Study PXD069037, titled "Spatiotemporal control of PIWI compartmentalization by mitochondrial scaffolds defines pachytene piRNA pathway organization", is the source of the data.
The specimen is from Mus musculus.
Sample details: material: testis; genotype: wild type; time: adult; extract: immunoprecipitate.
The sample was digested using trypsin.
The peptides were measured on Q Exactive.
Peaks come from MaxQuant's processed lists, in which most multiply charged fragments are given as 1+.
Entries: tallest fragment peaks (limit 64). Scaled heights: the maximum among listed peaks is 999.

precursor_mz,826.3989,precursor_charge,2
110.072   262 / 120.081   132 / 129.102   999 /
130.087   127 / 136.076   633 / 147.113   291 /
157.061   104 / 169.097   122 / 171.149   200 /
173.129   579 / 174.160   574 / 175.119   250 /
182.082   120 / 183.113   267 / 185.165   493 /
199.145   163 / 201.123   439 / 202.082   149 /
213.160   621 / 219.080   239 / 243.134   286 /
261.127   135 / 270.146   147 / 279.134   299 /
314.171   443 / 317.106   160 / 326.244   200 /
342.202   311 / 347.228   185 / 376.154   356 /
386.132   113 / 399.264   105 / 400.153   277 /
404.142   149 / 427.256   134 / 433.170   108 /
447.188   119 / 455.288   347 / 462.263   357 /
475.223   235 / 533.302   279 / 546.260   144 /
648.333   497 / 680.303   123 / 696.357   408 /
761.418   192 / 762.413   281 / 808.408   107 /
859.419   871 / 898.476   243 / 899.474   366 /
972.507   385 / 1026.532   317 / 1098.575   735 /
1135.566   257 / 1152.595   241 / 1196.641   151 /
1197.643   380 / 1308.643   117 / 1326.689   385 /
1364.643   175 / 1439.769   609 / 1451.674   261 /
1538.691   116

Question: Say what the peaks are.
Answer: {"147.113": "y1", "347.228": "y3", "462.263": "y4", "533.302": "y5", "696.357": "y6", "859.419": "y7", "972.507": "y8", "1135.566": "y9", "1364.643": "y12", "1451.674": "y13", "1538.691": "y14", "201.123": "b2", "129.102": "y1-H2O", "130.087": "y1-NH3", "183.113": "b2-H2O", "270.146": "b3-H2O", "173.129": "a2", "202.082": "internal-SGG", "136.076": "immonium Y"}

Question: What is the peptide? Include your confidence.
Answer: ISSGGDYIYYADTVK
Confidence: very strong
Also possible: none

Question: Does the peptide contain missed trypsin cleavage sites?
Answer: None.

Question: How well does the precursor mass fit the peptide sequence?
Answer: The deviation from the calculated m/z of 826.3961 is +3.3 ppm.

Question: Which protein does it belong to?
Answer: Immunoglobulin heavy variable 5-9-1 (Ighv5-9-1, A0A0A6YVS4), residues 79 to 93.